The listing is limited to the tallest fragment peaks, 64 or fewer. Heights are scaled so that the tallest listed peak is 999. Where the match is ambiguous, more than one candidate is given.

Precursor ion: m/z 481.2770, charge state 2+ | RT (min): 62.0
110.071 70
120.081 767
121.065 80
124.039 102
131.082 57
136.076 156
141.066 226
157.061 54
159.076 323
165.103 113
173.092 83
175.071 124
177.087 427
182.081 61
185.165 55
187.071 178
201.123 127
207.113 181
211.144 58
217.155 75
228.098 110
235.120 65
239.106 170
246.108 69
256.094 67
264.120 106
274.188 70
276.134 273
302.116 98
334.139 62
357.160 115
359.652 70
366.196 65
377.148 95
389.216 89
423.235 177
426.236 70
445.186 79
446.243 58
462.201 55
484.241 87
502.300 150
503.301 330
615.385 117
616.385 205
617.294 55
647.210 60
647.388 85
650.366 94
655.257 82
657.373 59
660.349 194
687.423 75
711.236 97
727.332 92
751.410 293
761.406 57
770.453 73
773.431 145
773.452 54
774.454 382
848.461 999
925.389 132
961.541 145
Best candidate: LPTNLPHAV, 99%
PTMs: none; Chemical formula: C44H72N12O12; From protein: Cytochrome P450 2C18 (CYP2C18, P33260); Position in protein: 362-370
Peak annotations: 423.235 -> y(4); 650.366 -> y(6); 751.410 -> y(7); 848.461 -> y(8); 211.144 -> b(2); 426.236 -> b(4); 773.431 -> b(7); 961.541 -> p; 660.349 -> PTNLPH internal; 110.071 -> imm(H)

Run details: Species sampled: Homo sapiens. Sample details: material: primary tumor tissue (large intestine); clinical group: mucinous adenocarcinoma; extract: HLA class I peptides (W6/32 immunoprecipitation). Was there a digestion step? No, the peptides were measured without protease treatment. Instrument | Orbitrap Ascend.